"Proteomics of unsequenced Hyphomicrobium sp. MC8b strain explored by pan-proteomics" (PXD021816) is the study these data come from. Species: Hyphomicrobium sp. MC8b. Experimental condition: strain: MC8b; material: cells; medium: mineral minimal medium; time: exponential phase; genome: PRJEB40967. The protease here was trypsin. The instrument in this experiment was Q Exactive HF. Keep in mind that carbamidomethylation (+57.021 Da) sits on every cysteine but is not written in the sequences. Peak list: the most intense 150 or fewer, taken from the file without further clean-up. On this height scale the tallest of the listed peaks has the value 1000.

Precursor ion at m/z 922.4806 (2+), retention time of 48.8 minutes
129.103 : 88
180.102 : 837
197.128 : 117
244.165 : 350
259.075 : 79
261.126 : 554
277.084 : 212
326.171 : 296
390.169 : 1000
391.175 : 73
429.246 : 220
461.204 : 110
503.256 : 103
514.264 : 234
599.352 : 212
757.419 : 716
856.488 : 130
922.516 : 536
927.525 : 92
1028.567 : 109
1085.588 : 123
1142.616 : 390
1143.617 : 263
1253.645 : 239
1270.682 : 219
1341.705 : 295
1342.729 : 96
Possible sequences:
* LM(+15.99)ELAQGGTAVGTGLNAPK - 99%
Chemical formula: C78H134N22O27S
Calculated monoisotopic mass: 1842.9509 Da
Matched intensity: 78%
Observed mass: 1842.947 Da
Peak annotations: y2 (244.165) | y4 (429.246) | y6 (599.352) | y8 (757.419) | y9 (856.488) | y10 (927.525) | y11 (1028.567) | y12 (1085.588) | y13 (1142.616) | y14 (1270.682) | y15 (1341.705) | b2 (261.126) | b3 (390.169) | b4 (503.256) | y1-18 (129.103) | y14-17 (1253.645) | b2-64 (197.128) | b3-64 (326.171) | int M(+15.99)E-18 (259.075) | int M(+15.99)E (277.084) | int M(+15.99)ELA (461.204) | b3 isotope (391.175) | y13 isotope (1143.617)